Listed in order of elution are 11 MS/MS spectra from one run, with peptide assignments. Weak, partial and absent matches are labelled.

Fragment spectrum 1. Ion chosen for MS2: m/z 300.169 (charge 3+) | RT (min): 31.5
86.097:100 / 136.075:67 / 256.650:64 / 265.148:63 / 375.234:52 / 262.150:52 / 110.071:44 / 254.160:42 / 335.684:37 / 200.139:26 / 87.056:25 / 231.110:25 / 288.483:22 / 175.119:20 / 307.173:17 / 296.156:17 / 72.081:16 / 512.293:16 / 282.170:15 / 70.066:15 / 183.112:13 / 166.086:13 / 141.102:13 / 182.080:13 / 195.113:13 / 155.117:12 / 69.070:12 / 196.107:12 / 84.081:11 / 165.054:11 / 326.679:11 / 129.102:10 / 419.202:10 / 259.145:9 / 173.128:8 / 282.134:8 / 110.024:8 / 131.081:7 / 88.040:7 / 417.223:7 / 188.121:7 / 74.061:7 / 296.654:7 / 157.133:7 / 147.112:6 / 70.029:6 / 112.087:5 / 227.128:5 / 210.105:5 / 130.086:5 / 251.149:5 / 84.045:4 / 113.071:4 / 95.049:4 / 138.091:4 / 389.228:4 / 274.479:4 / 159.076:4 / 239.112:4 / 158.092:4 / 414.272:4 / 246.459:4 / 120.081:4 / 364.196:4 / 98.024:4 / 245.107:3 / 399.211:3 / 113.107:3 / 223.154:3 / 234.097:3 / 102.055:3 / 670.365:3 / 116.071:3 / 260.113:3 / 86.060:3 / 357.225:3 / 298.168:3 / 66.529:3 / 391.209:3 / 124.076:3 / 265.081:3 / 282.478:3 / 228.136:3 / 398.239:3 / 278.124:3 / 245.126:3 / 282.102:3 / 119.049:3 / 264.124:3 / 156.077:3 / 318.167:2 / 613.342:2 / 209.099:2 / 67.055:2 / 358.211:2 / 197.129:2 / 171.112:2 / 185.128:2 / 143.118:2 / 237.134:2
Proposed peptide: NLGTHLSR isolated at M+1 - 99%
Fragment annotation:
imm. T 74.061
imm. L/I 86.097
a_1 87.056
imm. H 110.071
imm. R-17 112.087
internal GT-28 131.081
internal LG-28 143.118
y_1-17 158.092
internal GT 159.076
internal LG 171.112
y_1 175.119
y_3^2 188.121
a_2 200.139
internal HL-28 223.154
b_2 228.136
internal TH 239.112
y_2-17 245.126
internal HL 251.149
y_4^2 256.650
y_2 262.150
y_5-18^2 298.168
y_5^2 307.173
y_6-18^2 326.679
y_6^2 335.684
y_3-18 357.225
y_3-17 358.211
y_3 375.234
y_4 512.293
y_5 613.342
y_6 670.365

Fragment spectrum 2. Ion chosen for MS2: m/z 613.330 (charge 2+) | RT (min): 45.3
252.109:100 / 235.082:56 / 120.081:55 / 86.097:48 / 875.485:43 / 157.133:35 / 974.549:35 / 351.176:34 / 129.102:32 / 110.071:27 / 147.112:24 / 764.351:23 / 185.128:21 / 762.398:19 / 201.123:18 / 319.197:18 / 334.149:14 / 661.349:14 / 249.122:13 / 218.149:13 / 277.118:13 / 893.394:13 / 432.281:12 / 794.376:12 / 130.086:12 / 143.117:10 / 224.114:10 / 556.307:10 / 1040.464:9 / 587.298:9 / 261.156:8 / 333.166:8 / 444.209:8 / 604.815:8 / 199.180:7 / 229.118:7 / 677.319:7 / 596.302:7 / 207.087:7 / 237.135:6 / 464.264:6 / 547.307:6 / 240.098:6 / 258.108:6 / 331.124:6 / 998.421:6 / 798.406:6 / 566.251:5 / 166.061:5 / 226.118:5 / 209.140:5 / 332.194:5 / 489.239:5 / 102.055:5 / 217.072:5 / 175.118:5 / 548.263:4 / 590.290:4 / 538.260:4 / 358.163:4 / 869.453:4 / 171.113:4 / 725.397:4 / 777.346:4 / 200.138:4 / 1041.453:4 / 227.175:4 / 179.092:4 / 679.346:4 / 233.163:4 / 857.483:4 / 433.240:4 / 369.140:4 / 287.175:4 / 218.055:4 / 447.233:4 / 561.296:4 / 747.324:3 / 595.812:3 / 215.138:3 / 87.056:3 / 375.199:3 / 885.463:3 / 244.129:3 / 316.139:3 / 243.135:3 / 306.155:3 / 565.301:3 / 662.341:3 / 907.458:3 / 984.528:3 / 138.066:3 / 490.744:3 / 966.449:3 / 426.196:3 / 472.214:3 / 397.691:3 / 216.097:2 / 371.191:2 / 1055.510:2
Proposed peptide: NHVLTNDLTAK - 99%
Fragment annotation:
imm. L/I 86.097
a_1 87.056
imm. H 110.071
y_1-18 129.102
y_1-17 130.086
y_1 147.112
y_2-18 200.138
y_2-17 201.123
internal HV-28 209.140
internal LT 215.138
internal TN 216.097
y_2 218.149
a_2 224.114
internal DL 229.118
b_2-17 235.082
internal HV 237.135
b_2 252.109
y_3 319.197
internal TND 331.124
b_3-18 333.166
b_3-17 334.149
b_3 351.176
b_7^2 397.691
y_4 432.281
internal LTND 444.209
b_4-17 447.233
b_4 464.264
y_5 547.307
y_10^2 556.307
precursor-17^2 604.815
y_6 661.349
b_6 679.346
y_7 762.398
b_7-17 777.346
b_7 794.376
y_8 875.485
b_8 907.458
y_9 974.549

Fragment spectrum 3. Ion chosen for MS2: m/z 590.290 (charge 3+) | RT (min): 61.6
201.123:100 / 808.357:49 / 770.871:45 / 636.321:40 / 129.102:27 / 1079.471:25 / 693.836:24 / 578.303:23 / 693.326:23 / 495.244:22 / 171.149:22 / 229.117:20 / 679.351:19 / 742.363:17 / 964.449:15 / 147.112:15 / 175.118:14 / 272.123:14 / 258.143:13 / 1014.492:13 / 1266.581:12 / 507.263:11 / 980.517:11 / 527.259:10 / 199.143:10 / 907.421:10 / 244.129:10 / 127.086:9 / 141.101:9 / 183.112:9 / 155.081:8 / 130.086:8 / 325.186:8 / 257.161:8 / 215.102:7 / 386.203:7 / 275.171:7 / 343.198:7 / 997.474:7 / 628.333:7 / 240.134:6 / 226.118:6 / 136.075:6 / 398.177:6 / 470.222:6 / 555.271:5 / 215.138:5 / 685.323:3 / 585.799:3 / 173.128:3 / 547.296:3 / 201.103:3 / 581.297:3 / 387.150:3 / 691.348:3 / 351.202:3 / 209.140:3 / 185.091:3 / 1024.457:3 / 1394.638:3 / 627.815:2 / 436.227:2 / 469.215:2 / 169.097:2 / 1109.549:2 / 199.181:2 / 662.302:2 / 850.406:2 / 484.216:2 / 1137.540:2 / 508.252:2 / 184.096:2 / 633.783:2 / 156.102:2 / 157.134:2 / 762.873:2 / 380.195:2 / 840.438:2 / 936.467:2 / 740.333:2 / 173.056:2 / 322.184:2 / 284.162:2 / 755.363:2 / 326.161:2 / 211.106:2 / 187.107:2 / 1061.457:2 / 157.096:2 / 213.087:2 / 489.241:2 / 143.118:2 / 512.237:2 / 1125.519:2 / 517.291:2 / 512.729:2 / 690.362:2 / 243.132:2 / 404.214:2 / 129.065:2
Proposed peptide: DLGPDTRPPEC[Propionamide]IEQK - 90%
Fragment annotation:
y_1-18 129.102
y_1-17 130.086
y_1 147.112
a_2 201.123
b_2-18 211.106
b_2 229.117
y_2-18 257.161
a_3 258.143
y_2 275.171
y_3-18 386.203
y_3 404.214
y_12^3 495.244
y_4 517.291
y_9^2 585.799
y_10-17^2 627.815
y_10^2 636.321
y_11-17^2 685.323
y_5 691.348
y_11^2 693.836
y_12^2 742.363
b_7 755.363
y_13^2 770.871
y_8-17 997.474
y_8 1014.492

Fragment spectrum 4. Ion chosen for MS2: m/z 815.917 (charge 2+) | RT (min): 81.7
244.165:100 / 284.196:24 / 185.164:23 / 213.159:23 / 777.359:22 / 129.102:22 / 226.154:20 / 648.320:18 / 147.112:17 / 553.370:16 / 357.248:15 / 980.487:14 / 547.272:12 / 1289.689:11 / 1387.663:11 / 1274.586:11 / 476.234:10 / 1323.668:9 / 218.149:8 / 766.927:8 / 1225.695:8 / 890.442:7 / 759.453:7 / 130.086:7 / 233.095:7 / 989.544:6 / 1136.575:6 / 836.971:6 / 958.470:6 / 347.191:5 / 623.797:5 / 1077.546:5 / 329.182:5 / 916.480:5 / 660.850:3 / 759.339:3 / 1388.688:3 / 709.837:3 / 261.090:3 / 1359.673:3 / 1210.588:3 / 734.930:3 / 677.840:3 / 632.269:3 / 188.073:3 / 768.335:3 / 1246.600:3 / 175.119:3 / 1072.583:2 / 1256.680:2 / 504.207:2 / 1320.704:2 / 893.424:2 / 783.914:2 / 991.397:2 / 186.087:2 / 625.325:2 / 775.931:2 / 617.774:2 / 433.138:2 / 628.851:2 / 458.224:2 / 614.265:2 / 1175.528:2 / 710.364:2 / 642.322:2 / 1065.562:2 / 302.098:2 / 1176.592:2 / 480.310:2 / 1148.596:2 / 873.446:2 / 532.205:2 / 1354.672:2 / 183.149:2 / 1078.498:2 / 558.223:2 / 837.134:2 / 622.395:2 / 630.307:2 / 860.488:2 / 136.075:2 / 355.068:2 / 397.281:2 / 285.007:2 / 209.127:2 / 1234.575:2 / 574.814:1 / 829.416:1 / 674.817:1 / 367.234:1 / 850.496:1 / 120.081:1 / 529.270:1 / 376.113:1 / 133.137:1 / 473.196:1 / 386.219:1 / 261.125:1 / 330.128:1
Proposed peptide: IVALM[Oxidation]ETHS[Phospho]PVLPK - 98%
Fragment annotation:
y_1-18 129.102
y_1-17 130.086
y_1 147.112
a_2 185.164
b_2 213.159
y_2-18 226.154
y_2 244.165
internal LM[Oxidation] 261.125
b_3 284.196
y_3 357.248
b_4 397.281
y_5 553.370
y_10^2 617.774
y_6-98 622.395
y_11-98^2 625.325
y_12-98^2 660.850
y_12-64^2 677.840
y_12^2 709.837
y_7-98 759.453
precursor-98^2 766.927
precursor-64^2 783.914
y_8-98 860.488
y_8 958.470
b_9-98 980.487
y_9-98 989.544
b_10-98 1077.546
y_10-98 1136.575
b_10 1175.528
b_11-98 1176.592
b_11-64 1210.588
b_11 1274.586
b_12-98 1289.689
y_12-98 1320.704
b_12-64 1323.668
y_12-64 1354.672
a_12 1359.673
b_12 1387.663

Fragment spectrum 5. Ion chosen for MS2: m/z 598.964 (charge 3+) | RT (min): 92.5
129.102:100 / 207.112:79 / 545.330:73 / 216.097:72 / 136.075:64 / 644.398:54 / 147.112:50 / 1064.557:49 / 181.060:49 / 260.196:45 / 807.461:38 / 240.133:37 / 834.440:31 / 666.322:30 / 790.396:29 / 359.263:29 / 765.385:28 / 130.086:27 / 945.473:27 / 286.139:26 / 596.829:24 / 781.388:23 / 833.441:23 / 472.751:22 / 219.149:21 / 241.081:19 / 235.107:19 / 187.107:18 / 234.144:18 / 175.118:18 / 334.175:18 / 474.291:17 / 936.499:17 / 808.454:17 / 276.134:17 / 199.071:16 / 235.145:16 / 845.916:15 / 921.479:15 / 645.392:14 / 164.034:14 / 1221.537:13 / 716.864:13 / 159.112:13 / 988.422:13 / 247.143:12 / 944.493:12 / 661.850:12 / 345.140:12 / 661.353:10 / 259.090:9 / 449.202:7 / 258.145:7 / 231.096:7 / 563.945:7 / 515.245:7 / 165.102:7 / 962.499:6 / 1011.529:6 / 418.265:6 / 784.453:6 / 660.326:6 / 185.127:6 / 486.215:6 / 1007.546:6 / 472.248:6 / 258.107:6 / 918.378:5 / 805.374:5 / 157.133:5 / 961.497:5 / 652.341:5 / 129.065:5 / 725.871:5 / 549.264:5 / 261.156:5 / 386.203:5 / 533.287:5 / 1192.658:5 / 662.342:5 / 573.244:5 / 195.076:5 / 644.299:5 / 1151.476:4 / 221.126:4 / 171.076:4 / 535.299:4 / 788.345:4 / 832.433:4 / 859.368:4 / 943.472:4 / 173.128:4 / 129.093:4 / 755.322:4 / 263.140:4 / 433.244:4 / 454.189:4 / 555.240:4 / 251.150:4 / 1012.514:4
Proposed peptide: SQEEEKGAEYVADVLK - 99%
Fragment annotation:
internal GA 129.065
y_1-18 129.102
y_1-17 130.086
imm. Y 136.075
y_1 147.112
b_2-17 199.071
b_2 216.097
internal EE-28 231.096
internal YV-28 235.145
internal EK-18 240.133
internal EE-18 241.081
internal QE 258.107
internal EK 258.145
internal EE 259.090
y_2 260.196
internal YV 263.140
internal VAD 286.139
internal YVA 334.175
b_3 345.140
y_3 359.263
internal EKGA 386.203
internal YVAD 449.202
y_4 474.291
y_5 545.330
y_11^2 596.829
y_6 644.398
y_12-18^2 652.341
y_12^2 661.353
y_12^2 M+1 661.850
y_13-18^2 716.864
y_13^2 725.871
y_14-18^2 781.388
b_7 788.345
y_14^2 790.396
y_7 807.461
y_15-17^2 845.916
b_8 859.368
y_8 936.499
b_9 988.422
y_9 1007.546
y_10 1064.557
b_10 1151.476
y_11 1192.658

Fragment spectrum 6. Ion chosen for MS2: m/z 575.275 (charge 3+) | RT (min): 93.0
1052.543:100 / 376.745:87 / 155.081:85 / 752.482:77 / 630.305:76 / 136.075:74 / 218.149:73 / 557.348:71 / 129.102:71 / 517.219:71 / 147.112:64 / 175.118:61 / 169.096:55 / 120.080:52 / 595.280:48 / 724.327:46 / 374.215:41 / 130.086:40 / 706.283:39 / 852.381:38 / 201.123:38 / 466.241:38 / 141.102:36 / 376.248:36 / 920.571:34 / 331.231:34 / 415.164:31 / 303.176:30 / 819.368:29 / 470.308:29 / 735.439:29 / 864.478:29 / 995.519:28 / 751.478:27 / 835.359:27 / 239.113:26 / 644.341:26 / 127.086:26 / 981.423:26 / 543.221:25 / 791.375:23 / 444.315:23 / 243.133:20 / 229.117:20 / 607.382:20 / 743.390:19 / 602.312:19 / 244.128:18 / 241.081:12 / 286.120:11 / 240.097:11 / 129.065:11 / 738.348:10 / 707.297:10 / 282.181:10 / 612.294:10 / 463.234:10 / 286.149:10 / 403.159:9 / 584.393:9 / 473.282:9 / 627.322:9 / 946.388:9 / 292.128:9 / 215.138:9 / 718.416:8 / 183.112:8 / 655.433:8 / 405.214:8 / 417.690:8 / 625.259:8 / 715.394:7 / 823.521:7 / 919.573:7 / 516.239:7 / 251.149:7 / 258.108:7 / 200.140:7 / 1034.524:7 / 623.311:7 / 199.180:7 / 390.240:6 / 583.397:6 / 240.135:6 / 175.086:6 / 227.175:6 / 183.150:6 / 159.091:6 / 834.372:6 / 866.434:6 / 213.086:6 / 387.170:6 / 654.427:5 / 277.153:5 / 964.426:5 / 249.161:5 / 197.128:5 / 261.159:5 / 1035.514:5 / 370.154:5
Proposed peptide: HTMFILEQEEYQR - 99%
Fragment annotation:
imm. F 120.080
imm. Y 136.075
y_1 175.118
b_2 239.113
y_2-17 286.149
y_2 303.176
b_3 370.154
y_6-18^2 417.690
y_3 466.241
b_4 517.219
y_4 595.280
a_5 602.312
b_5-18 612.294
b_5 630.305
y_5-17 707.297
a_6 715.394
y_5 724.327
b_6 743.390
y_6-18 834.372
y_6-17 835.359
y_6 852.381
y_7 981.423

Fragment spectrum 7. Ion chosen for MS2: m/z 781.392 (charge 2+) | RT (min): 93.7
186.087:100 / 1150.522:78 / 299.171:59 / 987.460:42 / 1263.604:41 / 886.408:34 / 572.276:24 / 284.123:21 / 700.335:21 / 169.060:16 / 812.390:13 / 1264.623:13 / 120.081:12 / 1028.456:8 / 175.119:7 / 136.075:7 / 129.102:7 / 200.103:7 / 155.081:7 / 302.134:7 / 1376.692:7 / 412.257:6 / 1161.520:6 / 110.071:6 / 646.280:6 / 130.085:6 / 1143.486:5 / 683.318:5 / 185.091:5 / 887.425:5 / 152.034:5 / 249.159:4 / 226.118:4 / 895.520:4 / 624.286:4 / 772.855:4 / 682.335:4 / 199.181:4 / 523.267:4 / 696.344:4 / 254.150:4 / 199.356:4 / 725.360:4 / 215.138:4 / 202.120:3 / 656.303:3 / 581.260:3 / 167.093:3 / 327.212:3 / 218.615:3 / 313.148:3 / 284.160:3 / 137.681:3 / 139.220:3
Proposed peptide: GQIIYTWQGAN[Ammonia-loss]ATR - 65%
Fragment annotation:
imm. Y 136.075
b_2-17 169.060
y_1 175.119
b_2 186.087
b_3 299.171
b_4 412.257
y_6 572.276
y_7 700.335
y_8 886.408
y_9 987.460
y_10 1150.522
y_11 1263.604
y_12 1376.692

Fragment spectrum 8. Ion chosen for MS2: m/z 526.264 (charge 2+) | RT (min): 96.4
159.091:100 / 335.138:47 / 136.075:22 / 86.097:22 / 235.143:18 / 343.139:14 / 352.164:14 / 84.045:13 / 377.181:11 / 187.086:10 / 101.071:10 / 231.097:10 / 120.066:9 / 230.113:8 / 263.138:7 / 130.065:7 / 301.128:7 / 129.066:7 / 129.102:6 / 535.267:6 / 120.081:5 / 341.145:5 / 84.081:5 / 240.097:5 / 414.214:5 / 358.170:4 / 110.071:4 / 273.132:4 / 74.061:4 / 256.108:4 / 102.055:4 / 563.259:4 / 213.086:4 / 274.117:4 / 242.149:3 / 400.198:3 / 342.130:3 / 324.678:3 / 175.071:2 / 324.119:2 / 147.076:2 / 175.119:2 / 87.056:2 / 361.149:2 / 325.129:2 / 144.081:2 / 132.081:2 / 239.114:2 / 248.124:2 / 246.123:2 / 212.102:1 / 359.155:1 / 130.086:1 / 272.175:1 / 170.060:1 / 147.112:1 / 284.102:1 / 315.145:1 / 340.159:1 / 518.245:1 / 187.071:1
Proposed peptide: YVNWIQQT - 95%
Fragment annotation:
imm. T 74.061
imm. Q-17 84.045
imm. L/I 86.097
imm. N 87.056
imm. Q 101.071
y_1-18 102.055
y_1 120.066
imm. Y 136.075
imm. W 159.091
y_2-18 230.113
y_2-17 231.097
a_2 235.143
internal IQ 242.149
y_2 248.124
b_2 263.138
internal NW-28 273.132
internal NW 301.128
y_3-18 358.170
y_3-17 359.155
b_3 377.181
internal VNW 400.198
internal NWI 414.214
a_4 535.267
b_4 563.259

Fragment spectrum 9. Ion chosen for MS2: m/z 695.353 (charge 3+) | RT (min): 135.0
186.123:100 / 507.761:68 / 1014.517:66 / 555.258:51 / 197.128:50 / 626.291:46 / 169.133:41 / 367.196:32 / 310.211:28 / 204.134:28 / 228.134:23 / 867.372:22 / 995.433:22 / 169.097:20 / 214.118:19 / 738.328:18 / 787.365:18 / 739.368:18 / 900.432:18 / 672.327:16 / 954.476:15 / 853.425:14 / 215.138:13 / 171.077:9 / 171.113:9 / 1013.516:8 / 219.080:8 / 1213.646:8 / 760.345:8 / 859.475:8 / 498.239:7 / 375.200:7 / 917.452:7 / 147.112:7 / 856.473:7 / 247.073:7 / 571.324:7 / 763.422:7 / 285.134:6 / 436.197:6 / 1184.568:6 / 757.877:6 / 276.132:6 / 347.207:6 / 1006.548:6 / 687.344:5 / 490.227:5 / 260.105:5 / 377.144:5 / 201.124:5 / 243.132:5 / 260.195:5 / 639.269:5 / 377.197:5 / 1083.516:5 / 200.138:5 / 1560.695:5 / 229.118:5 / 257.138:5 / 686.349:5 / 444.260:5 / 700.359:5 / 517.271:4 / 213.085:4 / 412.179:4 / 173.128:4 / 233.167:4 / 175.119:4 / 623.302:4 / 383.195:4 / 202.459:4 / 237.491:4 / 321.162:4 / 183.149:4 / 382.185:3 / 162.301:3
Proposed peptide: LDNNLDSVSLLIDHVC[Propionamide]SR - 40%
Fragment annotation:
y_1 175.119
a_2 201.124
b_2 229.118
y_3 436.197
y_5 672.327
y_12^2 700.359
y_13^2 757.877
y_6 787.365
y_7 900.432
y_8 1013.516
y_10 1213.646

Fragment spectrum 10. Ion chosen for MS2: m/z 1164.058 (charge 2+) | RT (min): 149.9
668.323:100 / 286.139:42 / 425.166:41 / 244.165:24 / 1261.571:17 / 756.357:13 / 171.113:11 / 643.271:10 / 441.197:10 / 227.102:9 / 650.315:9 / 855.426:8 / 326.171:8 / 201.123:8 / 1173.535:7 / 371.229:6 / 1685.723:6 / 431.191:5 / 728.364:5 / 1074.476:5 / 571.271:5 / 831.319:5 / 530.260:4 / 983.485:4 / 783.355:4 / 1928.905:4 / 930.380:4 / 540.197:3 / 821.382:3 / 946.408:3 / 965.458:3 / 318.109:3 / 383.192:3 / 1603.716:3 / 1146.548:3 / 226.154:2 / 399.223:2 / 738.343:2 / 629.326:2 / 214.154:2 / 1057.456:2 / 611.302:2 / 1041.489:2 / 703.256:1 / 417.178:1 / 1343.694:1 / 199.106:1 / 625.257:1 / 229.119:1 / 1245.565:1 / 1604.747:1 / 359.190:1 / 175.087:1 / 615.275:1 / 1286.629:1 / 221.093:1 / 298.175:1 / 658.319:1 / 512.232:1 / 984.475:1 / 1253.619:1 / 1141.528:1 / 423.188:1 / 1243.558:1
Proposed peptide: GLDIPEVDW[Oxidation]IVQYDPPDDPK - 75%
Fragment annotation:
b_2 171.113
internal PE-28 199.106
internal LD-28 201.123
y_2-18 226.154
internal PE 227.102
internal LD 229.119
y_2 244.165
b_3 286.139
internal DW[Oxidation] 318.109
internal DIP 326.171
y_3 359.190
a_4 371.229
b_4 399.223
internal VDW[Oxidation] 417.178
internal DPPD 425.166
internal DW[Oxidation]I 431.191
internal PEVD 441.197
internal VDW[Oxidation]I 530.260
y_5 571.271
internal PEVDW[Oxidation] 643.271
y_6-18 650.315
y_6 668.323
internal PEVDW[Oxidation]I 756.357
y_7 783.355
y_8 946.408
b_9 1041.489
y_9-17 1057.456
y_9 1074.476
y_10 1173.535
b_11 1253.619
y_11 1286.629
y_13 1603.716
y_16 1928.905

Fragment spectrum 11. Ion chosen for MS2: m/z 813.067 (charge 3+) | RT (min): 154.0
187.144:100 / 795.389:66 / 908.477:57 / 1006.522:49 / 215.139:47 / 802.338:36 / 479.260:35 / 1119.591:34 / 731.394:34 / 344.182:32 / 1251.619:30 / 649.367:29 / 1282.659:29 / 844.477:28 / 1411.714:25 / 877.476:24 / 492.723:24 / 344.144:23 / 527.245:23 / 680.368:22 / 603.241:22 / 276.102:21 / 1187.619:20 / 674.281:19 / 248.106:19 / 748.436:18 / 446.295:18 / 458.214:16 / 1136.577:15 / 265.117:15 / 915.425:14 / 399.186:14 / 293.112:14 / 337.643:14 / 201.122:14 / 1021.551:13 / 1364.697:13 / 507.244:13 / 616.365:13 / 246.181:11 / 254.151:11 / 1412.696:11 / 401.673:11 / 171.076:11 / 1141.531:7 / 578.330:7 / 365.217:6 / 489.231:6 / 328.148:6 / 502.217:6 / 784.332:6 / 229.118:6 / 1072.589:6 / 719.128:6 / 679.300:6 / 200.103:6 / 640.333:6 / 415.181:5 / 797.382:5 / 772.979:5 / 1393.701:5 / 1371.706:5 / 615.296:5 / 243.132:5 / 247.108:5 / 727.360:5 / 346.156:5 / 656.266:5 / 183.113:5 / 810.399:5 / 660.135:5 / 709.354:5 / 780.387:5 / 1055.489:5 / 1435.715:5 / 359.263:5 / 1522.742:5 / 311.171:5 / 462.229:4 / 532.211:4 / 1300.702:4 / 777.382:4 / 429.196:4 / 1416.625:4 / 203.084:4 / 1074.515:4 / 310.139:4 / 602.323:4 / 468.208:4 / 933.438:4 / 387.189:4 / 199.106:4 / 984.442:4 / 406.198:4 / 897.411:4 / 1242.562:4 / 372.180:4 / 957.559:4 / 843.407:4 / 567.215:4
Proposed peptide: C[Propionamide]TPTEAQLSAIDDLIDSM[Oxidation]SLVK - 75%
Fragment annotation:
y_4-17^2 215.139
y_2 246.181
a_2 248.106
b_2 276.102
internal PTE-18 310.139
internal PTE 328.148
internal IDD 344.144
y_3 359.263
internal SAID 387.189
internal PTEA 399.186
internal AIDD 415.181
internal TPTE 429.196
y_4 446.295
internal PTEAQ 527.245
b_5 603.241
y_6-64 616.365
internal PTEAQL 640.333
b_6-18 656.266
b_6 674.281
y_6 680.368
y_13-18^2 709.354
y_7-64 731.394
y_7-18 777.382
b_7-18 784.332
y_7 795.389
b_7 802.338
y_8-64 844.477
b_8-18 897.411
y_8 908.477
b_8 915.425
y_9-64 957.559
b_9-18 984.442
y_9 1021.551
b_10-18 1055.489
y_10-64 1072.589
y_10 1136.577
y_11-64 1187.619
y_11 1251.619
y_12-64 1300.702
y_12 1364.697
b_13 1416.625
y_13 1435.715
y_14 1522.742

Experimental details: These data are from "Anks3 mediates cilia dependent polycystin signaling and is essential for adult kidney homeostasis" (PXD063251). The sample was taken from Mus musculus. The study asks how Anks3 mediates cilia-dependent polycystin signaling in the kidney. Anks3 was immunoprecipitated from primary kidney cell cultures of an inducible Pkd1 conditional mouse line, with (Pkd1 knockout) or without (wild type) in vitro doxycycline induction, three mice each. The Anks3 interactors and phosphorylation changes were compared by label-free proteomics. Proteins were proteolysed with trypsin. Acquired on Q Exactive Plus.